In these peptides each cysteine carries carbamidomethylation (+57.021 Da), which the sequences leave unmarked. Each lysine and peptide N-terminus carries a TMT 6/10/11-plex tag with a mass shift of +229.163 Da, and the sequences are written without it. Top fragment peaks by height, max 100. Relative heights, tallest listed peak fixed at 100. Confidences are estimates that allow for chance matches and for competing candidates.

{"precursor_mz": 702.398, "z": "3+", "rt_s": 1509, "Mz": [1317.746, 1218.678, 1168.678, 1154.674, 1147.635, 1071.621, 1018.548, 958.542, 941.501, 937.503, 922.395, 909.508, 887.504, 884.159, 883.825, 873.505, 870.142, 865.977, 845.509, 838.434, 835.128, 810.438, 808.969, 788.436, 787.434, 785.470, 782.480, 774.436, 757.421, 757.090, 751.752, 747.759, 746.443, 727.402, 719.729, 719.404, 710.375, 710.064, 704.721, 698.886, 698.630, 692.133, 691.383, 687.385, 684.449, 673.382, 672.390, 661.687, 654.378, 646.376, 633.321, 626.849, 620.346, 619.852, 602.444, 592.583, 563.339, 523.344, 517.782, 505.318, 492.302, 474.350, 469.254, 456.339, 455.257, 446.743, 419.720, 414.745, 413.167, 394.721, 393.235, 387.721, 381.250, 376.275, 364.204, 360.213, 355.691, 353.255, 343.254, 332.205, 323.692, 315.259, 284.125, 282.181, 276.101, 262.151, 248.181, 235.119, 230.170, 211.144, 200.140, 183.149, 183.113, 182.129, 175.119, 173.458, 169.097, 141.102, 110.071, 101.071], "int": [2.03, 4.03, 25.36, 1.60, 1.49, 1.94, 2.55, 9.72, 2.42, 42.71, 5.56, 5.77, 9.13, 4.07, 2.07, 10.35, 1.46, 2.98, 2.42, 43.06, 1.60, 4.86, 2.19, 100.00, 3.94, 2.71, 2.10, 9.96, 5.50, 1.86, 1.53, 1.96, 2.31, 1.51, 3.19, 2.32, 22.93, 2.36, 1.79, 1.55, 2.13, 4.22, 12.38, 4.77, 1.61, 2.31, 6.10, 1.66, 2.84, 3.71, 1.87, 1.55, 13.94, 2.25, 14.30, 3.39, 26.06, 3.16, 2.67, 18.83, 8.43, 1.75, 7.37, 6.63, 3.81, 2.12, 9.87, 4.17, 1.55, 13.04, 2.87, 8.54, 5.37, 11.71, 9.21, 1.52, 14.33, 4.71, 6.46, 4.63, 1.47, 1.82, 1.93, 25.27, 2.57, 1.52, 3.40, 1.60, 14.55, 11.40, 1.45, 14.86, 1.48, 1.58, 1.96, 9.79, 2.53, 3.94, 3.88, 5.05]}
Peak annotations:
y1+: 376.275
y2+: 505.318
y3+: 620.346
y4+: 691.383
y5+: 788.436
y5++: 394.721
y6+: 887.504
y7+: 958.542
y8+: 1071.621
y9+: 1168.678
b1+: 393.235
b2+: 492.302
b3+: 563.339
b4+: 710.375
b5+: 838.434
b6+: 937.503
b8+: 1147.635
b9+: 1218.678
b10+: 1317.746
b4-CH4SO+: 646.376
b5-CH4SO+: 774.436
b6-CH4SO+: 873.505
b9-CH4SO+: 1154.674
a5+: 810.438
a6+: 909.508
internal PA-CO: 141.102
internal PA: 169.097
internal PI-CO: 183.149
internal PI: 211.144
internal M(+15.99)Q: 276.101
internal PIA: 282.181
internal PAD: 284.125
internal VPIA: 381.250
internal PADE: 413.167
Imm-Q: 101.071
tag ion: 230.170
Interpretation: YVAM(+15.99)QVPIAVPADEK (confidence 0.99)
Calculated monoisotopic mass: 2104.1644 Da | Intensity explained: 68% | Backbone bonds with an ion: 14 of 14 | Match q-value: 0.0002 | Order not fixed by the main ion series: none

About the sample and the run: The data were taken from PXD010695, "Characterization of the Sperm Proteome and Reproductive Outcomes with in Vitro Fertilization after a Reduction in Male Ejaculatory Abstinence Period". Organism of origin: Homo sapiens. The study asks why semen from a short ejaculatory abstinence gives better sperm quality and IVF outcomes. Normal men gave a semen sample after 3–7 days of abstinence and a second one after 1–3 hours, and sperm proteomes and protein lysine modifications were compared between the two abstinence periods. Conditions of this sample: material: sperm from semen; clinical group: normal. The protease here was trypsin. For these measurements the instrument was Orbitrap Fusion and fragmentation was done by HCD.